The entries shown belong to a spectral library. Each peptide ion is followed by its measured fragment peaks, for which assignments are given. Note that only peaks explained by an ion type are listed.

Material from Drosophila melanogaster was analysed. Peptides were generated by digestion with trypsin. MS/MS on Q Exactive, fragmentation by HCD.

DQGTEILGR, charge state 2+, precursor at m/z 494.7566
m/z 101.071 | rel 1288 | id immonium Q
m/z 102.055 | rel 928 | id immonium E
m/z 158.092 | rel 869 | id y1-17
m/z 175.119 | rel 1970 | id y1
m/z 216.098 | rel 831 | id a2
m/z 226.083 | rel 1010 | id b2-18
m/z 227.066 | rel 2250 | id b2-17
m/z 232.141 | rel 2079 | id y2
m/z 244.093 | rel 3489 | id b2
m/z 301.114 | rel 800 | id b3
m/z 345.224 | rel 3123 | id y3
m/z 458.309 | rel 3242 | id y4
m/z 569.343 | rel 649 | id y5-18
m/z 587.351 | rel 2703 | id y5
m/z 688.401 | rel 2196 | id y6
m/z 727.408 | rel 1334 | id y7-18
m/z 745.420 | rel 10000 | id y7
m/z 856.452 | rel 616 | id y8-17
P(correct): 0.99

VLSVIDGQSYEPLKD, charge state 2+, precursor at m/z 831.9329
m/z 101.071 | rel 1562 | id immonium Q
m/z 136.076 | rel 3674 | id immonium Y
m/z 185.165 | rel 10000 | id a2
m/z 213.159 | rel 7272 | id b2
m/z 262.139 | rel 4536 | id y2
m/z 282.181 | rel 9116 | id b3-18
m/z 300.191 | rel 4525 | id b3
m/z 339.238 | rel 3327 | id int. PLK
m/z 381.248 | rel 3018 | id b4-18
m/z 472.277 | rel 9344 | id y4
m/z 583.312 | rel 1350 | id y5-18
m/z 851.410 | rel 1539 | id y7
m/z 1036.496 | rel 2661 | id y9
m/z 1151.521 | rel 3631 | id y10
m/z 1264.602 | rel 3113 | id y11
m/z 1450.704 | rel 2326 | id y13
P(correct): 0.99

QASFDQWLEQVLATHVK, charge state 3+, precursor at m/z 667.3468
m/z 101.071 | rel 3307 | id a1
m/z 102.055 | rel 2091 | id immonium E
m/z 110.072 | rel 4399 | id immonium H
m/z 120.081 | rel 9368 | id immonium F
m/z 129.102 | rel 3151 | id y1-18
m/z 130.086 | rel 1265 | id y1-17
m/z 147.113 | rel 2350 | id y1
m/z 157.134 | rel 1515 | id int. LA-28
m/z 159.092 | rel 10000 | id immonium W
m/z 172.108 | rel 1759 | id a2
m/z 185.129 | rel 1710 | id int. LA
m/z 200.103 | rel 1304 | id b2
m/z 207.113 | rel 2580 | id int. SF-28
m/z 215.139 | rel 1716 | id int. LE-28
m/z 235.108 | rel 1438 | id int. SF
m/z 237.135 | rel 1391 | id int. HV
m/z 240.097 | rel 1971 | id int. EQ-18
m/z 243.134 | rel 1642 | id int. LE
m/z 244.092 | rel 1942 | id int. DQ
m/z 246.181 | rel 1044 | id y2
m/z 258.108 | rel 1325 | id int. EQ
m/z 310.152 | rel 1410 | id int. ATH
m/z 350.134 | rel 1463 | id int. SFD
m/z 383.239 | rel 2960 | id y3
m/z 484.287 | rel 3029 | id y4
m/z 531.219 | rel 2075 | id b5-18
m/z 532.207 | rel 1249 | id b5-17
m/z 549.230 | rel 1045 | id b5
m/z 555.325 | rel 4196 | id y5
m/z 659.274 | rel 3154 | id b6-18
m/z 677.288 | rel 1016 | id b6
m/z 767.477 | rel 2999 | id y7
m/z 845.356 | rel 2515 | id b7-18
m/z 878.504 | rel 1905 | id y8-17
m/z 895.538 | rel 2294 | id y8
m/z 958.445 | rel 1209 | id b8-18
m/z 1024.576 | rel 3747 | id y9
m/z 1137.671 | rel 1807 | id y10
P(correct): 0.99

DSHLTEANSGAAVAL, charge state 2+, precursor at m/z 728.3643
m/z 102.055 | rel 4304 | id immonium E
m/z 110.072 | rel 10000 | id immonium H
m/z 132.102 | rel 3582 | id y1
m/z 203.139 | rel 5591 | id y2
m/z 242.149 | rel 2743 | id int. AAV
m/z 340.125 | rel 3026 | id b3
m/z 453.209 | rel 2867 | id b4
m/z 469.203 | rel 4521 | id b9-18^2
m/z 497.713 | rel 7655 | id b10-18^2
m/z 506.719 | rel 3594 | id b10^2
m/z 533.231 | rel 2384 | id b11-18^2
m/z 533.728 | rel 3422 | id b11-17^2
m/z 542.238 | rel 4517 | id b11^2
m/z 683.303 | rel 2658 | id b6
m/z 754.338 | rel 3831 | id b7
m/z 1012.430 | rel 4505 | id b10
m/z 1154.505 | rel 7801 | id b12
P(correct): 0.90